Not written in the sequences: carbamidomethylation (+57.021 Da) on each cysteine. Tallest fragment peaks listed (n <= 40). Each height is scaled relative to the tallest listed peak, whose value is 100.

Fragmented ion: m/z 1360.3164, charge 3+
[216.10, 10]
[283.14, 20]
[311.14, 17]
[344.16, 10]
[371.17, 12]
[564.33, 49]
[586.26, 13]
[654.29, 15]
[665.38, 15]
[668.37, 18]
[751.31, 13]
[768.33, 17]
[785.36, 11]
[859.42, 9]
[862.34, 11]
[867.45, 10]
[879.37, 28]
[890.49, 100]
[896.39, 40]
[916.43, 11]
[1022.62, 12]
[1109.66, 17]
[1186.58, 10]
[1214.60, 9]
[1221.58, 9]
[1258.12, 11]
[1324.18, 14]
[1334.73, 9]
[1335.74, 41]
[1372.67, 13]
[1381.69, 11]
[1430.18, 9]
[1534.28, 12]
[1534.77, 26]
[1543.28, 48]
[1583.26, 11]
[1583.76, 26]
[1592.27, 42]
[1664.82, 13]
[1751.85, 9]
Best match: FYSQQNQPNLDTQSGPESLLNSQS(+79.97)PESK(+4.03)PQTPSQTK(+4.03) 0.50 or FYSQQNQPNLDTQSGPESLLNS(+79.97)QSPESK(+4.03)PQTPSQTK(+4.03) 0.35
The peaks do not settle the modification site.
Source protein: Zinc finger MYM-type protein 3 (ZMYM3, Q14202)
Observed mass: 4077.927 Da
Peaks accounted for (top candidate): 890.49: y8, 564.33: y5, 1543.28: y29-H3PO4(2+), 1592.27: y29(2+), 1335.74: y12, 896.39: b7, 879.37: b7-NH3, 1583.76: y29-NH3(2+), 283.14: a2, 668.37: y12(2+), 768.33: b6, 311.14: b2, 654.29: b5, 665.38: y6, 1372.67: y25(2+), 751.31: b6-NH3, 1022.62: y9, 371.17: internal-QQN, 1583.26: y29-H2O(2+), 916.43: y16(2+), 1258.12: y23(2+), 344.16: internal-SQQ, 867.45: y16-H3PO4(2+), 216.10: internal-SQ, 1214.60: y22(2+), 859.42: y15(2+), 1430.18: y26(2+)

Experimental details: The sample originates from Homo sapiens. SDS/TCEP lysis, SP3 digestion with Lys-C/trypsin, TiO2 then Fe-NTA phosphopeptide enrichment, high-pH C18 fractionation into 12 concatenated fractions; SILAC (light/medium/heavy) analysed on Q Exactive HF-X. Experimental condition: strain: Jurkat (CD22BBz CAR clone) co-incubated with NALM6; material: cells; time: 15 min co-incubation; extract: phosphopeptides (TiO2 and Fe-NTA enrichment); fraction: high pH fraction 11. Digest: trypsin. The spectra come from Q Exactive HF-X, and fragmentation was by HCD.